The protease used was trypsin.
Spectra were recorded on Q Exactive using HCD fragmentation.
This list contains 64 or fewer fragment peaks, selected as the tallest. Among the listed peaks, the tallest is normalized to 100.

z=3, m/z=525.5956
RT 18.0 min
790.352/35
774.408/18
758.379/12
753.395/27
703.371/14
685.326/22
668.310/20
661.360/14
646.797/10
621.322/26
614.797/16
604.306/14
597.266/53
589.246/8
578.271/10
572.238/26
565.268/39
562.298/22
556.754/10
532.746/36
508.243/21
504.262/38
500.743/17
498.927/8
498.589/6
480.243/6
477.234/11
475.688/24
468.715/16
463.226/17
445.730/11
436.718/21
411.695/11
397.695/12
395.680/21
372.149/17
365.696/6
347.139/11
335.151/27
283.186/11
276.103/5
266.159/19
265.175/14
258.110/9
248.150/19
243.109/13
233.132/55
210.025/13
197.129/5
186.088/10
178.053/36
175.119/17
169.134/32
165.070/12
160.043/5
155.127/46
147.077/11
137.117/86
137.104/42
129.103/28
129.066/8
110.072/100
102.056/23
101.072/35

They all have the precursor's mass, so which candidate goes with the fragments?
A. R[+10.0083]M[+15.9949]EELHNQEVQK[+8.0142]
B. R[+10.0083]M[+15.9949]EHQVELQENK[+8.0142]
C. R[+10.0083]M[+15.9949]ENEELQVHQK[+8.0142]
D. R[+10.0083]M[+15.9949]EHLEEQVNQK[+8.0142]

A

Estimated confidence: 99%
Ions assigned: 101.072 [imm(Q)] | 102.056 [imm(E)] | 110.072 [imm(H)] | 137.117 [y1-H2O] | 155.127 [y1] | 265.175 [y2-H2O] | 266.159 [y2-NH3] | 283.186 [y2] | 372.149 [int NQE] | 411.695 [b6++] | 445.730 [y7++] | 468.715 [b7++] | 504.262 [prec-CH4SO+++] | 508.243 [b4-CH4SO] | 532.746 [b8++] | 572.238 [b4] | 597.266 [b9++] | 621.322 [b5-CH4SO] | 646.797 [b10++] | 685.326 [b5] | 753.395 [y6] | 758.379 [b6-CH4SO]